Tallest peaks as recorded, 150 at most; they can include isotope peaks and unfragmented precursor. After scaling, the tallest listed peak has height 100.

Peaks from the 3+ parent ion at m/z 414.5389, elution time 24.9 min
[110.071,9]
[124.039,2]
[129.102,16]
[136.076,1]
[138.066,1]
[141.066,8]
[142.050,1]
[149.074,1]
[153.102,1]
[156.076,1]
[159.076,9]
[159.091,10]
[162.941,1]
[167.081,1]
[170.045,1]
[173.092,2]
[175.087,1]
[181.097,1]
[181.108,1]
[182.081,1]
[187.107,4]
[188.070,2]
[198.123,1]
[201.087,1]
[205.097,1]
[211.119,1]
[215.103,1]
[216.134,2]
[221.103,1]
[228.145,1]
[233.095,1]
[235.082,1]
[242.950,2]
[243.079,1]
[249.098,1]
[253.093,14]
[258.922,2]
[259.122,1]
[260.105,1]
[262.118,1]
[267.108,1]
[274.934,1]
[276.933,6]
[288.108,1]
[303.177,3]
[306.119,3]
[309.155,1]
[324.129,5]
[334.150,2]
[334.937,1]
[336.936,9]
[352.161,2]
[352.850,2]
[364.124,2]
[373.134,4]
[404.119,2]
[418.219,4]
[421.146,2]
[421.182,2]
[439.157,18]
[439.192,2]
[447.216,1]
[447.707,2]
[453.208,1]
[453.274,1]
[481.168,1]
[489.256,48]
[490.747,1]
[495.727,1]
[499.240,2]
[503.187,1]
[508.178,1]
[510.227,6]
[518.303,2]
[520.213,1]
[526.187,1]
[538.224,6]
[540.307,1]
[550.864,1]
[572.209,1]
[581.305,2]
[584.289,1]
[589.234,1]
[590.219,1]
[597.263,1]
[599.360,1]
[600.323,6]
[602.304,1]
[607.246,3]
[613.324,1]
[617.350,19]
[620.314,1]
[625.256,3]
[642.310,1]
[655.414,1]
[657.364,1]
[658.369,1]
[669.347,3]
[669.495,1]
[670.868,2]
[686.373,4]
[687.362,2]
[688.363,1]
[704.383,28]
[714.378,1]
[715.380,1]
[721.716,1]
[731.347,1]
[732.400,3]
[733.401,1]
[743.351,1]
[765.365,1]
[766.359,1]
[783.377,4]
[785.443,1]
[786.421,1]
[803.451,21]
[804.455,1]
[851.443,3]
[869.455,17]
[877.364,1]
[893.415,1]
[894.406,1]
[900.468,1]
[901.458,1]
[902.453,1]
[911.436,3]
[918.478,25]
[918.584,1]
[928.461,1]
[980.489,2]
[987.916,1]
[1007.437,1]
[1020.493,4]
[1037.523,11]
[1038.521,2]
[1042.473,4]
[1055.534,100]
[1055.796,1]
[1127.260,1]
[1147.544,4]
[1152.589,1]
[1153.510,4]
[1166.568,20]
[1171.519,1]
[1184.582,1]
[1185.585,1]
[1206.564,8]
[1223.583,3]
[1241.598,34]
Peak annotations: 205.097 -> y1; 262.118 -> y2; 418.219 -> y3; 489.256 -> y4; 617.350 -> y5; 704.383 -> y6; 803.451 -> y7; 918.478 -> y8; 1055.534 -> y9; 1184.582 -> y10; 324.129 -> b3; 439.157 -> b4; 538.224 -> b5; 625.256 -> b6; 980.489 -> b9; 490.747 -> b9++; 600.323 -> y5-NH3; 686.373 -> y6-H2O; 687.362 -> y6-NH3; 785.443 -> y7-H2O; 786.421 -> y7-NH3; 900.468 -> y8-H2O; 901.458 -> y8-NH3; 1166.568 -> y10-H2O; 306.119 -> b3-H2O; 421.146 -> b4-H2O; 520.213 -> b5-H2O; 607.246 -> b6-H2O; 1020.493 -> b10-NH3; 159.076 -> a2; 510.227 -> a5; 597.263 -> a6; 1241.598 -> p; 187.107 -> int. VS; 198.123 -> int. SK-H2O; 215.103 -> int. DV; 216.134 -> int. SK; 228.145 -> int. AR; 249.098 -> int. EH-H2O; 253.093 -> int. HD; 267.108 -> int. EH; 352.161 -> int. HDV; 439.192 -> int. HDVS; 110.071 -> imm(H); 159.091 -> imm(W); 688.363 -> y6-NH3 isotope; 804.455 -> y7 isotope; 1185.585 -> y10 isotope
Suggested sequence: GEHDVSKARGW
Confidence: 99%
Modifications: none | Calculated mass: 1240.5949 Da | Error: -0.0 ppm | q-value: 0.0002 | Protein: BAR/IMD domain-containing adapter protein 2-like 1 (BAIAP2L1, Q9UHR4) | Taxon: Homo sapiens | Measured neutral mass: 1240.595 Da

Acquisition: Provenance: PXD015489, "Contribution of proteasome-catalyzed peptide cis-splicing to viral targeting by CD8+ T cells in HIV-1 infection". Source organism: Homo sapiens. Sample details: strain: C8166; material: T cell line cells; treatment: HIV-1 IIIB infection; extract: HLA class I-bound peptides (W6/32 immunoprecipitation). Prep note: protease digestion skipped. The mass spectrometer was Orbitrap Fusion Lumos.